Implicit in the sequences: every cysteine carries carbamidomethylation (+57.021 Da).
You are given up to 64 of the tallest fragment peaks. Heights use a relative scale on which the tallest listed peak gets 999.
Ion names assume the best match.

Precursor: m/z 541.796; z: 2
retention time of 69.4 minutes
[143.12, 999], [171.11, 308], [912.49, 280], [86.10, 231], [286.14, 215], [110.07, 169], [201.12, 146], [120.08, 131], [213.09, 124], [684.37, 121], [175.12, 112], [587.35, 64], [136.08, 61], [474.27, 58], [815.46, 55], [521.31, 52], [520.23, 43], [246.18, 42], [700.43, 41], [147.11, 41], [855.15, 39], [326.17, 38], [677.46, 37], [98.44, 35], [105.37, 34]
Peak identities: 147.11 is y(1); 246.18 is y(2); 521.31 is y(5); 684.37 is y(6); 912.49 is y(8); 171.11 is b(2); 286.14 is b(3); 143.12 is a(2); 86.10 is immonium L/I; 120.08 is immonium F; 136.08 is immonium Y
Candidates:
  AVDLYGAFVK	secure
PTMs: none
Bond coverage: 6 of 9
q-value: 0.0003
Neutral mass: 1081.577 Da
Stretches of unproven order: A1-V2, G6-F8

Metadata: The sample was prepared from Microbacterium sp. Sample details: strain: HG3. For digestion, trypsin was used. The instrument used was Q Exactive HF.